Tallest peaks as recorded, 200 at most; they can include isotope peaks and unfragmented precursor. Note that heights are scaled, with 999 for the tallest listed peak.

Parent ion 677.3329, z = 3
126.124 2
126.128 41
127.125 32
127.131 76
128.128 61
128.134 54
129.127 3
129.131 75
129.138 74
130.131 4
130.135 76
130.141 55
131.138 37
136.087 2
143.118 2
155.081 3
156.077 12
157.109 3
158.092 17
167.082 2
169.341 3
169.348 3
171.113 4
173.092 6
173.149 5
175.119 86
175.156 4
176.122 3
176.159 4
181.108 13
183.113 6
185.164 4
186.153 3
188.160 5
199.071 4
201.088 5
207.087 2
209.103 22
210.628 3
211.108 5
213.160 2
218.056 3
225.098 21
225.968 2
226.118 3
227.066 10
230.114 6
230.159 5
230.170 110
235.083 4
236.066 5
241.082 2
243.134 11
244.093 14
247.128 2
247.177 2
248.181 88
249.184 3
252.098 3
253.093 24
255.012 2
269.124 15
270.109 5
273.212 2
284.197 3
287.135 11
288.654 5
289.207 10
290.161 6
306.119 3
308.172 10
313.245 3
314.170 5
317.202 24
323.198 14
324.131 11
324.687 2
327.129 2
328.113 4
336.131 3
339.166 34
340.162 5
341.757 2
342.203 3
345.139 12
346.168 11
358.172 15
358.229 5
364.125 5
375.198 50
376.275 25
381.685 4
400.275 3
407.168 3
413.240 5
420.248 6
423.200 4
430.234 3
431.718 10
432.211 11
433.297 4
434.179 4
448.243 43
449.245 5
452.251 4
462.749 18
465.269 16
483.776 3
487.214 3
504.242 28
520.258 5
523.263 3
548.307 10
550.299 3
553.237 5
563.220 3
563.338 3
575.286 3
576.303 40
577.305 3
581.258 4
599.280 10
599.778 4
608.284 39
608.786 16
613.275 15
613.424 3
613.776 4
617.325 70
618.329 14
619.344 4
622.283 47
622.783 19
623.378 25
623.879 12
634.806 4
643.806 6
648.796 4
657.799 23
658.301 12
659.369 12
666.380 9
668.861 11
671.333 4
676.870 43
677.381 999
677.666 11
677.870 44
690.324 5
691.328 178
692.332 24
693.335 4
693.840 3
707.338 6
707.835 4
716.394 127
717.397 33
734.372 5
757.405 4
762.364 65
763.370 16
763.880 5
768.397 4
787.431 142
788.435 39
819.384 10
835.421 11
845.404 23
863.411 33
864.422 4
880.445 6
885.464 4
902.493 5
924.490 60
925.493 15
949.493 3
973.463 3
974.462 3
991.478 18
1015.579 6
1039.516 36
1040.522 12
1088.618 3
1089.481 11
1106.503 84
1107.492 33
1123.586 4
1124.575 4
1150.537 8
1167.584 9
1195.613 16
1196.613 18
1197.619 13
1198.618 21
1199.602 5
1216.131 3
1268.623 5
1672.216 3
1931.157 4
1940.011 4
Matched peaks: [(175.119, "y1"), (375.198, "y3"), (504.242, "y4"), (617.325, "y5"), (716.394, "y6"), (787.431, "y7"), (924.490, "y8"), (462.749, "y8²⁺"), (1039.516, "y9"), (520.258, "y9²⁺"), (1167.584, "y10"), (1268.623, "y11"), (317.202, "b1"), (448.243, "b2"), (576.303, "b3"), (691.328, "b4"), (762.364, "b5"), (863.411, "b6"), (991.478, "b7"), (1106.503, "b8"), (622.283, "b9²⁺"), (657.799, "b10²⁺"), (707.338, "b11²⁺"), (157.109, "y1-H2O"), (158.092, "y1-NH3"), (287.135, "y2-NH3"), (358.172, "y3-NH3"), (487.214, "y4-NH3"), (575.286, "y10-H2O²⁺"), (430.234, "b2-H2O"), (845.404, "b6-H2O"), (973.463, "b7-H2O"), (1089.481, "b8-NH3"), (613.275, "b9-H2O²⁺"), (648.796, "b10-H2O²⁺"), (289.207, "a1"), (420.248, "a2"), (548.307, "a3"), (734.372, "a5"), (835.421, "a6"), (671.333, "p-H2O³⁺"), (143.118, "int. AV-CO"), (155.081, "int. AT-H2O"), (171.113, "int. AV"), (173.092, "int. AT"), (181.108, "int. HA-CO"), (185.164, "int. VL-CO"), (201.088, "int. EA"), (209.103, "int. HA"), (213.160, "int. VL"), (225.098, "int. DH-CO"), (230.114, "int. TQ"), (243.134, "int. LE"), (244.093, "int. QD"), (253.093, "int. DH"), (284.197, "int. AVL"), (308.172, "int. HAV"), (314.170, "int. LEA"), (324.131, "int. DHA"), (327.129, "int. TQD-H2O"), (342.203, "int. VLE"), (345.139, "int. TQD"), (413.240, "int. AVLE"), (423.200, "int. DHAV"), (230.170, "whole tag"), (126.124, "reporter"), (126.128, "reporter"), (127.125, "reporter"), (127.131, "reporter"), (128.128, "reporter"), (128.134, "reporter"), (129.127, "reporter"), (129.131, "reporter"), (129.138, "reporter"), (130.131, "reporter"), (130.135, "reporter"), (130.141, "reporter"), (131.138, "reporter"), (176.122, "y1 isotope"), (449.245, "b2 isotope"), (577.305, "b3 isotope"), (613.776, "b9-H2O²⁺ isotope"), (618.329, "y5 isotope"), (622.783, "b9²⁺ isotope"), (658.301, "b10²⁺ isotope"), (692.332, "b4 isotope"), (693.335, "b4 2nd isotope"), (707.835, "b11²⁺ isotope"), (717.397, "y6 isotope"), (763.370, "b5 isotope"), (788.435, "y7 isotope"), (925.493, "y8 isotope"), (974.462, "b7-H2O isotope"), (1040.522, "y9 isotope")]
Best candidate: (tmt)-SMQDATQDHAVLEAER [99%]
PTMs: a TMT 6/10/11-plex tag on the N-terminus; Formula: C80[13C]4H137N24[15N]O31S; Calculated monoisotopic mass: 2028.9738 Da; Error: +1.5 ppm; Cleavages seen: 14 of 15; Organism: Homo sapiens; Residues the ladder does not order: A14-E15

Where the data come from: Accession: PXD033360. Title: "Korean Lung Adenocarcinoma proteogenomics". Sample organism: Homo sapiens. Recorded for this sample: material: lung tissue; clinical group: never-smoker lung adenocarcinoma without EGFR or ALK alteration; extract: tryptic peptides, high-pH reversed-phase fraction, global proteome; fraction: 7. Digestion enzyme: trypsin. Precursors were fragmented using HCD; instrument: Q Exactive.